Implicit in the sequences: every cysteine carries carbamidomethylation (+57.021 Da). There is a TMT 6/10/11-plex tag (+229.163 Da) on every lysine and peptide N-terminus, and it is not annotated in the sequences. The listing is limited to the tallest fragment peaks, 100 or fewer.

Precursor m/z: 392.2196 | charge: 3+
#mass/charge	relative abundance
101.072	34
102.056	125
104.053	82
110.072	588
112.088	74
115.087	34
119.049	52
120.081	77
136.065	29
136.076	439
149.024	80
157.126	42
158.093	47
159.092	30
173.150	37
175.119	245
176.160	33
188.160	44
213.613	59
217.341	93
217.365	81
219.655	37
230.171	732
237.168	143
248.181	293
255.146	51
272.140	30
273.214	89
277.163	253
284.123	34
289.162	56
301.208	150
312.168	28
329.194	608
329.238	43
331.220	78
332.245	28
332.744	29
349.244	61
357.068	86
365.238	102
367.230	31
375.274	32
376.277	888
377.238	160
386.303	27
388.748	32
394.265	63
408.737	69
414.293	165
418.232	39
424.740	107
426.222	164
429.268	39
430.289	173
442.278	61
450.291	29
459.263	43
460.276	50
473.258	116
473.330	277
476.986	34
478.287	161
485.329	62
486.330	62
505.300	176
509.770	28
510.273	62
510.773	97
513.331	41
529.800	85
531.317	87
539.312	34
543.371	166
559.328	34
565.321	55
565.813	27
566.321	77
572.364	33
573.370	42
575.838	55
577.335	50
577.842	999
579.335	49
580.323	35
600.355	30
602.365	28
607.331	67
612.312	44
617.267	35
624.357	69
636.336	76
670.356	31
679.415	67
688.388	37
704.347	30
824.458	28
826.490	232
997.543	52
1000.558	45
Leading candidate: FQMLHNR 0.98
Modified residues: only the fixed ones; Calculated mass: 1173.6280 Da; Matched intensity: 24%; Cleavages seen: 6 of 6; Protein: Centrosomal protein 135 (Cep135, D3ZI35); Residues: 883-889; Neutral mass: 1173.637 Da; Order not shown by the fragments: none
Ions assigned:
  101.072 immonium Q
  104.053 immonium M
  110.072 immonium H
  112.088 immonium R-NH3
  120.081 immonium F
  158.093 y_1-NH3
  175.119 y_1
  213.613 y_3^2+
  230.171 whole tag
  272.140 y_2-NH3
  289.162 y_2
  349.244 a_1
  377.238 b_1
  426.222 y_3
  505.300 b_2
  539.312 y_4
  636.336 b_3
  670.356 y_5

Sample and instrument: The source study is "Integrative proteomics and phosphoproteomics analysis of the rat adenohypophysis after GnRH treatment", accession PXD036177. This sample is of Rattus norvegicus origin. Experimental condition: material: adenohypophysis; multiplexed conditions: negative control and GnRH (gonadorelin) treated. The digest was prepared with trypsin. The spectra come from Q Exactive HF, and fragmentation was by HCD.